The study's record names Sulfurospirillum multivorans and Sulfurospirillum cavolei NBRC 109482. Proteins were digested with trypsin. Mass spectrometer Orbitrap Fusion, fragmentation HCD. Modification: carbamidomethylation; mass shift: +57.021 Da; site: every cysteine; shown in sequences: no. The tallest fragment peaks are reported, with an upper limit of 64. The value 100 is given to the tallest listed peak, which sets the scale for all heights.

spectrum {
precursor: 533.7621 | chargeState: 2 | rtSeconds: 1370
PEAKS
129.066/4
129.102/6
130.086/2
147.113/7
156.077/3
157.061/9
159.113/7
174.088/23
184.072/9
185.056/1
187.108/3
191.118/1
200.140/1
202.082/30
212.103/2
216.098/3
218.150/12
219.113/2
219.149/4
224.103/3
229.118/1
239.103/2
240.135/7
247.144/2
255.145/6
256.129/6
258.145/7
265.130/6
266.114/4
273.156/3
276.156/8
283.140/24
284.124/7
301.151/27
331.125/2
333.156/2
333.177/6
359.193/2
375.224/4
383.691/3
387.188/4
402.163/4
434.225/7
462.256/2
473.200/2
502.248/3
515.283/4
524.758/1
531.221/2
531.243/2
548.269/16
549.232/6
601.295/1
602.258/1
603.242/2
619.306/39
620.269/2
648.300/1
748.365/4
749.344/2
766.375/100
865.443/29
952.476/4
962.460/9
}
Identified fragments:
147.113: y1 +K
218.150: y2 +A
333.177: y3 +D
434.225: y4 +T
548.269: y5 +N
619.306: y6 +A
766.375: y7 +F
383.691: y7++
865.443: y8 +V
952.476: y9 +S
202.082: b2 +NS
301.151: b3 +V
129.102: y1-H2O
130.086: y1-NH3
200.140: y2-H2O
531.243: y5-NH3
601.295: y6-H2O
748.365: y7-H2O
749.344: y7-NH3
184.072: b2-H2O
185.056: b2-NH3
283.140: b3-H2O
284.124: b3-NH3
174.088: a2
273.156: a3
524.758: precursor-H2O++
159.113: internal-SV-CO
187.108: internal-SV
191.118: internal-FA-CO
216.098: internal-NT
219.113: internal-FA
219.149: internal-VF-CO
247.144: internal-VF
331.125: internal-NTD
333.156: internal-FAN
402.163: internal-ANTD
Proposed peptides:
* NSVFANTDAK, 0.99
PTMs: none | Formula: C45H71N13O17 | Calculated mass: 1065.5091 Da | Error: +0.5 ppm | Matched intensity: 78% | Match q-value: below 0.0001 | Neutral mass: 1065.510 Da